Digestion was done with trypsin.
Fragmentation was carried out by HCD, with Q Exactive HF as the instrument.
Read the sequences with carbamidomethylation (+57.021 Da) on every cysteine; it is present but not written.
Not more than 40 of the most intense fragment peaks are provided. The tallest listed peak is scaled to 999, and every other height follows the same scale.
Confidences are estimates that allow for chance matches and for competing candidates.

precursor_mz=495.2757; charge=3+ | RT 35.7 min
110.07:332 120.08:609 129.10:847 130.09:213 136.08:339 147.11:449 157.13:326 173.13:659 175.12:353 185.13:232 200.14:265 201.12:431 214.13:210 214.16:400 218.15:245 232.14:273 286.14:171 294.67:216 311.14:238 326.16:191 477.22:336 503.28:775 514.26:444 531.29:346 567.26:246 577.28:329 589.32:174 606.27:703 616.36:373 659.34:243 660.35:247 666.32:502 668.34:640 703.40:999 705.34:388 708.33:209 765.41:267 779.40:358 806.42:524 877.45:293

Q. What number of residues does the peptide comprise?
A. It has 15 residues.

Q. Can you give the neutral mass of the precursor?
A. It is 1482.805 Da, since (m/z − 1.00728) × 3 gives that value.

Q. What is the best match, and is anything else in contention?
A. VKGDNPGISIGDIAK
Confidence: very high, 99%

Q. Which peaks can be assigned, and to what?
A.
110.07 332 ?
120.08 609 ?
129.10 847 y1-H2O
130.09 213 y1-NH3
136.08 339 ?
147.11 449 y1
157.13 326 ?
173.13 659 ?
175.12 353 ?
185.13 232 ?
200.14 265 y2-H2O
201.12 431 y2-NH3
214.13 210 ?
214.16 400 ?
218.15 245 y2
232.14 273 ?
286.14 171 IGD internal
294.67 216 ?
311.14 238 ?
326.16 191 b7-NH3(2+)
477.22 336 ?
503.28 775 y5
514.26 444 b5
531.29 346 ?
567.26 246 ?
577.28 329 ?
589.32 174 ?
606.27 703 ?
616.36 373 y6
659.34 243 ?
660.35 247 b14-H2O(2+)
666.32 502 ?
668.34 640 b7
703.40 999 y7
705.34 388 ?
708.33 209 ?
765.41 267 ?
779.40 358 ?
806.42 524 ?
877.45 293 ?

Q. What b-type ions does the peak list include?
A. b5 and b7.

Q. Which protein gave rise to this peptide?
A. High mobility group protein B2 (hmgb2a, A0A8M1N808), residues 113 to 127.